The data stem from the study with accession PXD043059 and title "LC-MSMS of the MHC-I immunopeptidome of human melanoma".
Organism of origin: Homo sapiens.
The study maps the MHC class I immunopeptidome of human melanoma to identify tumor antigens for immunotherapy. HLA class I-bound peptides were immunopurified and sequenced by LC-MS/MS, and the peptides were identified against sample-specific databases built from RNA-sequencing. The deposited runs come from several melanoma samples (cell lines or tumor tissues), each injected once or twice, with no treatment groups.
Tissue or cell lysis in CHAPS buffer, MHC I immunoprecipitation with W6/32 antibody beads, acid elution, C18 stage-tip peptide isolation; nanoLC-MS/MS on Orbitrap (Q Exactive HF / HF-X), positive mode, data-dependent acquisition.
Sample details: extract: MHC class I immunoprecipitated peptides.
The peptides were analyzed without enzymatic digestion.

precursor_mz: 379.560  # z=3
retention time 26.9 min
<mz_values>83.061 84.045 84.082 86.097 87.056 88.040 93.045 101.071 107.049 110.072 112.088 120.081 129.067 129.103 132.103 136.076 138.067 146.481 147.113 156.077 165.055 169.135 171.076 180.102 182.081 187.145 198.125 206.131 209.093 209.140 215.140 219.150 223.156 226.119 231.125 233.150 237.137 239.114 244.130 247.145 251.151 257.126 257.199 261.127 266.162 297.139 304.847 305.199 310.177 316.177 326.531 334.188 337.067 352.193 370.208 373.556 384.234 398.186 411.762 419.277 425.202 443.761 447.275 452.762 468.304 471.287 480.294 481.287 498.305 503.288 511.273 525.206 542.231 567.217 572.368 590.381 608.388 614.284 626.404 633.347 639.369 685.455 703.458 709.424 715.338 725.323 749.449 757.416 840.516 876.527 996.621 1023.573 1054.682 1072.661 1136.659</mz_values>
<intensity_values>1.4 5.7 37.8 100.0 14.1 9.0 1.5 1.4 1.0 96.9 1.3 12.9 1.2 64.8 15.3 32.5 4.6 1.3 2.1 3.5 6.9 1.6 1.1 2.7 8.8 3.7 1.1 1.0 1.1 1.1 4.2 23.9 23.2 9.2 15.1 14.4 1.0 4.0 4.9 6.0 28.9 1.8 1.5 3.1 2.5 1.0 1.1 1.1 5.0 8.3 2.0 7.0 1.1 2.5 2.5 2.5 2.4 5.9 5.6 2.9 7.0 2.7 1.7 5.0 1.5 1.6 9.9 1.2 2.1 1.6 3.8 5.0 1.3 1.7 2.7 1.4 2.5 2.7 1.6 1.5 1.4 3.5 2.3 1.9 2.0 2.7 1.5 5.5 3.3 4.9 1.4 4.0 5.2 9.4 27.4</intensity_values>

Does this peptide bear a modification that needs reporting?
Reportable modification: yes; oxidation on M3.

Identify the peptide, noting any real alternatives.
1. HLM(ox)IKKHTL, probability 0.99

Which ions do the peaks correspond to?
84.082 imm(K-17), 86.097 imm(L/I), 110.072 imm(H), 132.103 y1, 215.140 y2-18, 223.156 a2, 233.150 y2, 239.114 internal HT, 251.151 b2, 257.199 internal KK, 261.127 internal LM(ox), 266.162 internal KH, 334.188 b3-64, 352.193 y3-18, 370.208 y3, 373.556 parent-18^3, 384.234 b6^2, 398.186 b3, 411.762 y7-64^2, 443.761 y7^2, 447.275 b4-64, 452.762 b7^2, 480.294 y4-18, 498.305 y4, 503.288 b8^2, 511.273 b4, 608.388 y5-18, 626.404 y5, 639.369 b5, 749.449 b6-18, 1136.659 parent

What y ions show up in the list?
y1, y2, y3, y4, y5 and y7.